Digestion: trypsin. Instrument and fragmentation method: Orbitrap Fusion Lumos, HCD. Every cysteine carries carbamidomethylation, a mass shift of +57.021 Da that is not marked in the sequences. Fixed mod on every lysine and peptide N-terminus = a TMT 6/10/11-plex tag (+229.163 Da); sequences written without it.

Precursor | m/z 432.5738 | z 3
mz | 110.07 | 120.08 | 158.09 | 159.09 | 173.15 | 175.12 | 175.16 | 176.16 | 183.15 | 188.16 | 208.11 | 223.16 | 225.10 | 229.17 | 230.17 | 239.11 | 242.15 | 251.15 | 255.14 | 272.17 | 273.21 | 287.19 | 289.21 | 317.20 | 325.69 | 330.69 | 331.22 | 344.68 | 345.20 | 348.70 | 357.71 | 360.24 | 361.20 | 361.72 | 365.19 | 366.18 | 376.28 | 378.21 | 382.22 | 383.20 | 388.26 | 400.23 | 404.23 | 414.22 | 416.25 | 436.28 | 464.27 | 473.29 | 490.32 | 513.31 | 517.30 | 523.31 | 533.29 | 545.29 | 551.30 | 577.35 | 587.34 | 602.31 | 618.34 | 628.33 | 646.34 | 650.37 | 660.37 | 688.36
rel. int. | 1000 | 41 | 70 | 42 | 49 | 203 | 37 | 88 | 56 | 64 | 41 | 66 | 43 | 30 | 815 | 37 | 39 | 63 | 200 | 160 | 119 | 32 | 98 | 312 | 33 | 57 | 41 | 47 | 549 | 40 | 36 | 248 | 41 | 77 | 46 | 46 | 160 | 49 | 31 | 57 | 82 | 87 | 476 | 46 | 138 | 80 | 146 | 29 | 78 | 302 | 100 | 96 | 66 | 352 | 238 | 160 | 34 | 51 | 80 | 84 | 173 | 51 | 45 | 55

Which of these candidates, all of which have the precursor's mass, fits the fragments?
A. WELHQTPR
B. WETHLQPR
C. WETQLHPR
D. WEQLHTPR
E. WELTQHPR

Answer: B
b and y ions with a match: 4 for A, 9 for B, 7 for C, 4 for D and 4 for E.

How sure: 0.99
Matched peaks:
y1: 175.12
y2: 272.17
y3: 400.23
y4: 513.31
y5: 650.37
y5++: 325.69
b1: 416.25
b2: 545.29
b3: 646.34
y1-NH3: 158.09
y2-NH3: 255.14
y3-H2O: 382.22
y3-NH3: 383.20
b3-H2O: 628.33
a1: 388.26
a2: 517.30
a3: 618.34
imm H: 110.07
imm W: 159.09
tag ion: 230.17